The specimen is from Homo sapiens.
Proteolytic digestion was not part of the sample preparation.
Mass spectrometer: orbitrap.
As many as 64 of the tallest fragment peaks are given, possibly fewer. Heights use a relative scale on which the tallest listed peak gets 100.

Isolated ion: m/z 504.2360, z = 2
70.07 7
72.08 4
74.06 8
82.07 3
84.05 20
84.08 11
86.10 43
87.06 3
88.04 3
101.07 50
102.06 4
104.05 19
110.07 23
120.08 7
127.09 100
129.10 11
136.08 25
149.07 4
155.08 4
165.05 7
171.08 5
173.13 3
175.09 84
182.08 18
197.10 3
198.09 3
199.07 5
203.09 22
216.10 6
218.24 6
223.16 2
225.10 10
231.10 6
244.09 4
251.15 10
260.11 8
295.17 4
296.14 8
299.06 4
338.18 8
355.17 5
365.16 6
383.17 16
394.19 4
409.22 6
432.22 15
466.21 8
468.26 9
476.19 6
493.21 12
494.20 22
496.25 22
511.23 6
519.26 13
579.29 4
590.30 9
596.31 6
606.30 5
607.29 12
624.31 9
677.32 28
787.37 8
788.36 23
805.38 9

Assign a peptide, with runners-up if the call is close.
AMQSASHLY
P(correct): 99%

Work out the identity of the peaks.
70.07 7 ?
72.08 4 ?
74.06 8 ?
82.07 3 ?
84.05 20 Imm-Q-NH3
84.08 11 ?
86.10 43 Imm-L/I
87.06 3 ?
88.04 3 ?
101.07 50 Imm-Q
102.06 4 ?
104.05 19 Imm-M
110.07 23 Imm-H
120.08 7 ?
127.09 100 ?
129.10 11 ?
136.08 25 Imm-Y
149.07 4 ?
155.08 4 ?
165.05 7 ?
171.08 5 ?
173.13 3 ?
175.09 84 a2
182.08 18 y1
197.10 3 internal SH-CO
198.09 3 internal QS-H2O
199.07 5 ?
203.09 22 b2
216.10 6 internal QS
218.24 6 ?
223.16 2 internal HL-CO
225.10 10 internal SH
231.10 6 ?
244.09 4 ?
251.15 10 internal HL
260.11 8 internal MQ
295.17 4 y2
296.14 8 internal ASH
299.06 4 ?
338.18 8 internal SHL
355.17 5 ?
365.16 6 ?
383.17 16 internal SASH
394.19 4 y7-H2O(2+)
409.22 6 internal ASHL
432.22 15 y3
466.21 8 ?
468.26 9 ?
476.19 6 ?
493.21 12 ?
494.20 22 ?
496.25 22 ?
511.23 6 ?
519.26 13 y4
579.29 4 ?
590.30 9 y5
596.31 6 ?
606.30 5 ?
607.29 12 ?
624.31 9 ?
677.32 28 y6
787.37 8 y7-H2O
788.36 23 y7-NH3
805.38 9 y7